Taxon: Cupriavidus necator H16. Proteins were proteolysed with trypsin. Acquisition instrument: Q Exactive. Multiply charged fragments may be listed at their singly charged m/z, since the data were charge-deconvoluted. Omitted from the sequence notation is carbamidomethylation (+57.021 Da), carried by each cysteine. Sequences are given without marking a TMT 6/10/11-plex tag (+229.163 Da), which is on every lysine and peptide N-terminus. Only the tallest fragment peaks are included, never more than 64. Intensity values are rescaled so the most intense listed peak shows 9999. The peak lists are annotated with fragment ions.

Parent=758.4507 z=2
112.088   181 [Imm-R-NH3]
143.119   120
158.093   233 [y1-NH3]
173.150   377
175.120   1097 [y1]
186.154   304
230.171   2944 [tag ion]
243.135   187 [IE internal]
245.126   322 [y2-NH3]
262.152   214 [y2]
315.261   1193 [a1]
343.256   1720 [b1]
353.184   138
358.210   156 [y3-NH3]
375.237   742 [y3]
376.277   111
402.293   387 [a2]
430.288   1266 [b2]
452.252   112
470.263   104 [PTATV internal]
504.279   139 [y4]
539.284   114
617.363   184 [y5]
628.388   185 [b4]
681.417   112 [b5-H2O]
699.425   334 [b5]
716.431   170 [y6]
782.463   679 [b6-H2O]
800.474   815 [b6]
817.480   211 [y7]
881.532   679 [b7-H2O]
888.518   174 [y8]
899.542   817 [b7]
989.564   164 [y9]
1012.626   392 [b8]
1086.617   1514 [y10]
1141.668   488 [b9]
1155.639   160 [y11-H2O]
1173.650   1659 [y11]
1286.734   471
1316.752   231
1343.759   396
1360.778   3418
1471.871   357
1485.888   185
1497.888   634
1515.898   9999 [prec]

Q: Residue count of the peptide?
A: 12 residues.

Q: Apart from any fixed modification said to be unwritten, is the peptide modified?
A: No modifications to list.

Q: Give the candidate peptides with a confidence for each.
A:
1) LSPTATVIELSR 0.99